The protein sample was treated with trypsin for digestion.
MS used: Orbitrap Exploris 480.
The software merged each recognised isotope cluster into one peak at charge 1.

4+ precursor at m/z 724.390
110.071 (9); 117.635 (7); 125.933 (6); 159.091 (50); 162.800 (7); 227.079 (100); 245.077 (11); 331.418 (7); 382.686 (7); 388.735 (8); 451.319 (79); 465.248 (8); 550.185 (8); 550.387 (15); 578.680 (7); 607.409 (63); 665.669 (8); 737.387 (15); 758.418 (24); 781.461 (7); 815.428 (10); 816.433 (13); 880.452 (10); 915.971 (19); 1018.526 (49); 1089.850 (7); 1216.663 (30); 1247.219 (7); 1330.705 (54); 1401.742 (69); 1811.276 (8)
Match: [TMTpro]-DFINHSVVNALDEAASNWGVK[TMTpro] - 90%
Calculated mass: 2893.5220 Da
Share of listed intensity explained: 62%
Backbone bonds with an ion: 8 of 20
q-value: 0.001
Precursor neutral mass: 2893.531 Da
What each peak is: 110.071 -> H immonium; 159.091 -> W immonium; 245.077 -> internal DE; 388.735 -> y_4-NH3^2+; 451.319 -> y_1; 550.387 -> y_2; 607.409 -> y_3; 815.428 -> b_12^2+; 1018.526 -> b_6; 1216.663 -> b_8; 1330.705 -> b_9; 1401.742 -> b_10